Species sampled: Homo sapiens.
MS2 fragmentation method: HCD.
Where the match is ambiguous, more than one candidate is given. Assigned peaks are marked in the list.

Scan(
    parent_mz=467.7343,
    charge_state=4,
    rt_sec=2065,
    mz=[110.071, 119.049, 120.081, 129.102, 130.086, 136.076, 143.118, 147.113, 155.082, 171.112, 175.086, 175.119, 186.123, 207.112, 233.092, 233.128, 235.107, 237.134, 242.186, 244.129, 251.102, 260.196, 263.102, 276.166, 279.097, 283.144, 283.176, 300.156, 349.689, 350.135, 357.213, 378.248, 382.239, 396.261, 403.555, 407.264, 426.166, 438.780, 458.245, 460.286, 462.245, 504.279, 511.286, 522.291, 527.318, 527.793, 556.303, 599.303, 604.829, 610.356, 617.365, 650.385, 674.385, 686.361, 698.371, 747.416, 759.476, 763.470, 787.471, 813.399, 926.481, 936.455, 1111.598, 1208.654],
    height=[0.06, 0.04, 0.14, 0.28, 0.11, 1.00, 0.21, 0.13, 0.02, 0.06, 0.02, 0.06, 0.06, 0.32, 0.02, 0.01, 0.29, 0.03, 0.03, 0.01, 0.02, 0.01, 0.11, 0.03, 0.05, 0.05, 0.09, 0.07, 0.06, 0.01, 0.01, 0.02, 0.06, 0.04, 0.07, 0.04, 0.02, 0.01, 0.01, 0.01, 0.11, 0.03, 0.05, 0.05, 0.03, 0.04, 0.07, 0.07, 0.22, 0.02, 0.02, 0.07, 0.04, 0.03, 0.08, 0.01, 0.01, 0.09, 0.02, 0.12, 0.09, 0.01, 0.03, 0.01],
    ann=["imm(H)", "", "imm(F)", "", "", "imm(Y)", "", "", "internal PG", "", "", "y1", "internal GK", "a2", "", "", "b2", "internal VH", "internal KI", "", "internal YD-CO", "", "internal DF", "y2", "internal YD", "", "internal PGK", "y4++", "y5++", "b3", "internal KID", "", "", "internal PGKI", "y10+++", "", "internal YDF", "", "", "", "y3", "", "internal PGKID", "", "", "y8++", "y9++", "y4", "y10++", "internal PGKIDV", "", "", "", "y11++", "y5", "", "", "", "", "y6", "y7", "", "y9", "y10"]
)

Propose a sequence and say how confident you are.
AYDFYPGKIDVHWTR
Chance of being right: 99%
Also possible: n/a

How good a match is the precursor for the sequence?
The calculated value is m/z 467.7336, and the resulting error is +1.5 ppm.

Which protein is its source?
Zinc-alpha-2-glycoprotein (AZGP1, P25311), residues 227 to 241.

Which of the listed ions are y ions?
y1, y2, y3, y4, y5, y6, y7, y8, y9, y10 and y11.

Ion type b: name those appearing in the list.
b2 and b3.